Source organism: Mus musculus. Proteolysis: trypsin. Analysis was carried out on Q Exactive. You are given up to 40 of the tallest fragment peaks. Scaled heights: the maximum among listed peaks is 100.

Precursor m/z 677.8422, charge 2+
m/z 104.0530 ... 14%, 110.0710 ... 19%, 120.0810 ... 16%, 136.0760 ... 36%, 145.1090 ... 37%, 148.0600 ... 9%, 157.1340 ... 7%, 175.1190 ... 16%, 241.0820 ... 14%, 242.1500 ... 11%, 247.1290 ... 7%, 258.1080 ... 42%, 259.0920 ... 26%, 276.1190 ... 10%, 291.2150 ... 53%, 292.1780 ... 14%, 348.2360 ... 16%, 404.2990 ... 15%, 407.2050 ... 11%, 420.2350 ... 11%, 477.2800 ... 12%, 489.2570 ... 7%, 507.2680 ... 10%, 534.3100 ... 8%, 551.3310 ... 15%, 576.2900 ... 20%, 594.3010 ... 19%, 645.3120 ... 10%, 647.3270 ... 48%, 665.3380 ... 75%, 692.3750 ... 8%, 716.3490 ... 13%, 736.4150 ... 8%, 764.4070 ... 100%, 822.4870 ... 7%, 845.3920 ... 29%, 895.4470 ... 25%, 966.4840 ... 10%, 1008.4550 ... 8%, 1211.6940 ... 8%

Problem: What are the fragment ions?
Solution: 148.0600 y1 +E, 276.1190 y2 +Q, 292.1780 b1 +[+144.1021]-F, 420.2350 b2 +Q, 507.2680 b3 +S, 594.3010 b4 +S, 665.3380 b5 +A, 764.4070 b6 +V, 895.4470 b7 +M, 966.4840 b8 +A, 258.1080 y2-H2O, 259.0920 y2-NH3, 489.2570 b3-H2O, 576.2900 b4-H2O, 647.3270 b5-H2O, 736.4150 a6, 242.1500 internal-LQ, 104.0530 Imm-M, 120.0810 Imm-F, 145.1090 cleaved tag

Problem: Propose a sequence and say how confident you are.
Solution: [+144.1021]-FQSSAVMALQE (secure)